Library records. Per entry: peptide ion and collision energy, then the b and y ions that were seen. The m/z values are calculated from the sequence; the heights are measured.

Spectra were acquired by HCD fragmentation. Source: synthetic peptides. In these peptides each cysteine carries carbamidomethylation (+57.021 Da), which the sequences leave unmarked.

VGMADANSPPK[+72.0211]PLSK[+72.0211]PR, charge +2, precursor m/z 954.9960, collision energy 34
175.119   229 y1
272.172   130 y2
288.138   42 b3
559.320   54 y4
582.343   328 y9^2
746.314   46 b8
769.457   430 y6
1066.625   205 y8
1163.678   1000 y9
1250.710   230 y10
1364.753   193 y11
1435.790   71 y12
1550.817   58 y13

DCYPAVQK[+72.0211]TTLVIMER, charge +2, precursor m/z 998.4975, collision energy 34
175.119   261 y1
304.162   88 y2
435.202   298 y3
548.286   355 y4
645.858   36 y10^2
647.354   225 y5
760.439   130 y6
779.437   174 y13^2
860.969   48 y14^2
861.486   315 y7
962.534   635 y8
1034.461   109 b8
1162.650   617 y9
1290.709   1000 y10
1389.777   437 y11
1460.814   235 y12
1557.867   827 y13
1720.930   31 y14

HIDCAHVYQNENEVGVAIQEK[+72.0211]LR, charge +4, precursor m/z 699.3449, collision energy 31
175.119   832 y1
251.150   230 b2
288.203   159 y2
367.656   12 b6^2
373.214   121 y5^2
429.756   214 y6^2
465.274   19 y7^2
488.319   358 y3
498.721   68 b8^2
514.809   31 y8^2
589.590   9 b15^3
592.854   47 y10^2
617.362   371 y4
619.772   49 b10^2
646.292   109 b17^3
714.396   9 y12^2
745.420   1000 y5
805.836   16 b13^2
858.504   435 y6
874.087   43 b22^3
883.881   190 b15^2
929.541   724 y7
933.415   12 b16^2
968.934   17 b17^2
1028.610   116 y8
1085.631   580 y9
1154.027   10 b20^2
1184.700   46 y10
1254.085   10 b21^2
1766.755   14 b15

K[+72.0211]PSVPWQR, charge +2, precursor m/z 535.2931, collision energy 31
175.119   192 y1
293.658   25 y4^2
298.176   320 b2
303.178   47 y2
343.193   19 y5^2
385.208   191 b3
435.235   405 y7^2
448.237   57 b7^2
484.277   105 b4
489.257   30 y3
581.329   20 b5
586.310   1000 y4
685.378   113 y5
772.410   572 y6
869.463   879 y7
895.467   11 b7

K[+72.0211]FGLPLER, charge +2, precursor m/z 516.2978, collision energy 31
175.119   318 y1
257.653   9 y4^2
304.162   30 y2
348.192   156 b2
405.213   401 b3
416.240   28 y7^2
417.246   25 y3
429.242   4 b7^2
514.298   729 y4
518.297   18 b4
615.350   12 b5
627.382   38 y5
684.404   1000 y6
831.472   377 y7

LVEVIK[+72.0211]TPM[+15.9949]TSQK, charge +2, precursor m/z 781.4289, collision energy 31
147.113   127 y1
213.160   829 b2
275.171   30 y2
342.202   1000 b3
362.203   49 y3
441.271   331 b4
463.251   63 y4
504.755   58 y8^2
554.355   36 b5
561.297   42 y9^2
610.286   98 y5
644.347   74 b11^2
707.339   583 y6
754.471   31 b6
808.387   610 y7
855.519   53 b7
1008.503   698 y8
1121.587   410 y9
1220.656   79 y10
1349.698   69 y11

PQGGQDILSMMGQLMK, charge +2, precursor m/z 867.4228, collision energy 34
147.113   362 y1
226.119   1000 b2
278.153   482 y2
283.140   269 b3
340.162   215 b4
391.237   301 y3
468.220   266 b5
519.296   101 y4
576.317   412 y5
583.247   562 b6
696.331   193 b7
707.358   368 y6
809.415   152 b8
838.398   261 y7
896.447   97 b9
925.430   648 y8
1027.488   130 b10
1038.514   564 y9
1151.599   157 y10
1158.528   39 b11
1215.550   37 b12
1266.625   178 y11
1343.608   84 b13
1394.684   67 y12
1451.705   97 y13
1508.727   399 y14

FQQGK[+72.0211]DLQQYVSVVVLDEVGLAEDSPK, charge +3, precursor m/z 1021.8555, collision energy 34
147.113   189 y1
244.166   496 y2
276.134   326 b2
331.198   458 y3
404.193   177 b3
445.224   93 b7^2
446.225   184 y4
573.283   397 b9^2
575.267   291 y5
646.304   583 y6
654.815   688 b10^2
661.330   355 b5
704.349   95 b11^2
747.865   72 b12^2
759.388   205 y7
776.357   256 b6
816.410   1000 y8
889.441   289 b7
915.478   380 y9
1017.500   352 b8
1044.521   408 y10
1145.559   614 b9
1159.548   757 y11
1272.632   493 y12
1308.622   211 b10
1371.700   336 y13
1407.690   79 b11
1470.769   170 y14
1656.869   95 y16

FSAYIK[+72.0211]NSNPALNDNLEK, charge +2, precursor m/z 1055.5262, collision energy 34
147.113   78 y1
235.108   233 b2
276.155   86 y2
306.145   418 b3
389.239   75 y3
469.208   214 b4
503.282   255 y4
507.267   17 y9^2
564.288   26 y10^2
582.292   67 b5
618.309   188 y5
732.352   426 y6
782.408   45 b6
845.436   278 y7
916.473   93 y8
1013.526   1000 y9
1127.569   181 y10
1214.601   201 y11
1328.644   260 y12
1528.760   211 y13
1641.844   65 y14

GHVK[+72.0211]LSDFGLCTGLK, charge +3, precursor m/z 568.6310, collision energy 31
147.113   1000 y1
159.113   24 y3^2
195.088   245 b2
247.640   14 b4^2
260.197   390 y2
294.156   157 b3
317.218   37 y3
347.698   30 b6^2
405.211   93 b7^2
418.266   120 y4
494.272   245 b4
505.752   10 y9^2
507.256   84 b9^2
691.381   62 y6
694.337   9 b12^2
694.388   55 b6
748.402   103 y7
809.415   156 b7
823.932   76 y14^2
1013.505   50 b9
1126.589   28 b10

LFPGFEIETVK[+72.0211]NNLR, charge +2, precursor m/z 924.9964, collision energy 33
175.119   275 y1
261.160   659 b2
516.289   273 y4
716.405   465 y5
724.377   187 b12^2
794.920   303 y13^2
815.473   269 y6
916.521   701 y7
1045.564   1000 y8
1158.648   735 y9
1287.690   427 y10
1434.759   119 y11
1491.780   259 y12
1588.833   257 y13

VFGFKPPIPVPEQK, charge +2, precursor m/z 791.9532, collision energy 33
147.113   192 y1
247.144   292 b2
275.171   183 y2
304.166   496 b3
451.234   84 b4
501.267   871 y4
502.792   98 y9^2
600.335   52 y5
676.382   71 b6
697.388   365 y6
886.519   119 b8
907.525   111 y8
1004.578   1000 y9
1082.640   121 b10
1132.672   61 y10
1336.762   85 y12

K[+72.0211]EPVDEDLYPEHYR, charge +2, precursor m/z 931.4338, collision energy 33
175.119   124 y1
330.166   249 b2
338.182   110 y2
427.219   82 b3
475.241   199 y3
526.287   25 b4
604.284   24 y4
641.314   104 b5
701.337   1000 y5
718.328   22 y11^2
766.854   154 y12^2
864.400   392 y6
977.484   391 y7
1092.511   208 y8
1221.553   248 y9
1336.580   557 y10
1435.649   112 y11
1532.702   626 y12

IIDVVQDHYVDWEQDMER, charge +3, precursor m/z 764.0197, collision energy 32
175.119   342 y1
227.175   428 b2
304.162   51 y2
339.647   11 y5^2
342.202   482 b3
404.169   7 y6^2
435.202   227 y3
441.271   53 b4
497.208   5 y7^2
550.229   129 y4
678.288   206 y5
742.364   37 b12^2
754.317   196 y11^2
783.425   2 b7
807.330   240 y6
811.831   65 y12^2
875.860   66 y13^2
925.394   203 y14^2
974.928   209 y15^2
993.409   281 y7
1032.442   1000 y16^2
1058.470   3 b17^2
1083.547   21 b9
1088.984   217 y17^2
1108.436   307 y8
1182.615   4 b10
1207.505   276 y9
1297.642   27 b11
1370.568   224 y10
1507.627   76 y11
1622.654   27 y12
1750.713   9 y13
1849.781   4 y14